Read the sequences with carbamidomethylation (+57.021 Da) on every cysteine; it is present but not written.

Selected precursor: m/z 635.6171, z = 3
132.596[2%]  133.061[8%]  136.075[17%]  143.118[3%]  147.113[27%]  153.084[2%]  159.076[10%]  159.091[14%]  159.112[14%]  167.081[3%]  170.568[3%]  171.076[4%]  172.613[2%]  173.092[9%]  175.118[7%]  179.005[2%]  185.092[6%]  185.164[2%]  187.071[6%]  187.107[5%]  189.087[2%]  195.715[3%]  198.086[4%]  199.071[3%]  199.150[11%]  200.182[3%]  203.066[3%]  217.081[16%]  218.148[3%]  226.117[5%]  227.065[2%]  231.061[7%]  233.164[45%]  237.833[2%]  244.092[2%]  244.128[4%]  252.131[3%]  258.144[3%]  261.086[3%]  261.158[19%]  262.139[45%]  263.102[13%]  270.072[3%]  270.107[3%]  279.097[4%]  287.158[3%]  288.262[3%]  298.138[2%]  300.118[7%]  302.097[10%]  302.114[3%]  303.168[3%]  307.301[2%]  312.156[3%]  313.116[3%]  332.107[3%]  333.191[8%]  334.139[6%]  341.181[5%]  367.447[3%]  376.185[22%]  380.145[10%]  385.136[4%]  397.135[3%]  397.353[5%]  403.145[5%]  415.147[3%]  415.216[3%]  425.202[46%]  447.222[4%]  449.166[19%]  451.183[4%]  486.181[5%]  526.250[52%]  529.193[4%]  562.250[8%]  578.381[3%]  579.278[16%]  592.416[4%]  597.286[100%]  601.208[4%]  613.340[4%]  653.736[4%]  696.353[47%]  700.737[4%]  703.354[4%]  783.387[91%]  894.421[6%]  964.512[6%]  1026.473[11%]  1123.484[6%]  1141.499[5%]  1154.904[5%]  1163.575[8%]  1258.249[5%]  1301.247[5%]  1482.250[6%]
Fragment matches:
ion	m/z
Y immonium	136.075
y1	147.113
internal DA-CO	159.076
internal SV-CO	159.112
internal AT	173.092
internal DA	187.071
internal SV	187.107
internal DT-CO	189.087
internal DT-H2O	199.071
internal DD-CO	203.066
internal DT	217.081
internal DD	231.061
a2	233.164
internal DQ	244.092
y2-H2O	244.128
internal SVA	258.144
b2	261.158
y2	262.139
internal FD	263.102
internal YD	279.097
internal DAD	302.097
internal TDD	332.107
internal FDA	334.139
b3	376.185
internal TYD	380.145
internal DADT	403.145
y3	425.202
b4	447.222
internal FDAD	449.166
internal ATYD	451.183
y4	526.250
b5	562.250
y5-H2O	579.278
y5	597.286
y6	696.353
y7	783.387
y8-NH3	894.421
y9	1026.473
y10-H2O	1123.484
y10	1141.499
Rank 1: IFDADTTDDQSVATYDK
Probability correct: 99%
Calculated monoisotopic mass: 1903.8323 Da; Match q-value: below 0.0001; Precursor neutral mass: 1903.829 Da; Stretches of unproven order: I1-F2, D9-Q10

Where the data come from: The material is from Schistosoma mansoni. Experimental condition: material: esophageal fragment of adult worm; time: adult, 45 days after mouse infection. Peptides were generated by digestion with trypsin. Spectra from Q Exactive HF.